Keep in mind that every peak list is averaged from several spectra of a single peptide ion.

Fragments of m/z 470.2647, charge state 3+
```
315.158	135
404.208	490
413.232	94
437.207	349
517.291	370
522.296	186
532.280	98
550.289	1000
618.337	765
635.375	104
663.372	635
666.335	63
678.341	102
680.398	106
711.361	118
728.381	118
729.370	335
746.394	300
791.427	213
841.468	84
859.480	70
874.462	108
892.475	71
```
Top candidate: IHN[Deamidated]AILQTIAEGK
Estimated confidence: confident, 99%
Also possible: none
Explained intensity: 93%
Assignments:
```
315.158	135 <y3-H2O>
404.208	490 <y4>
413.232	94 <int. N[Deamidated]AIL>
437.207	349 <b4>
517.291	370 <y5>
522.296	186 <y10++>
532.280	98 <b5-H2O>
550.289	1000 <b5>
618.337	765 <y6>
635.375	104 <a6>
663.372	635 <b6>
666.335	63 <unassigned>
678.341	102 <unassigned>
680.398	106 <unassigned>
711.361	118 <unassigned>
728.381	118 <y7-H2O>
729.370	335 <y7-NH3>
746.394	300 <y7>
791.427	213 <b7>
841.468	84 <y8-H2O>
859.480	70 <y8>
874.462	108 <b8-H2O>
892.475	71 <b8>
```

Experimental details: The sample under study is from Zea mays. MS/MS fragmentation: CID.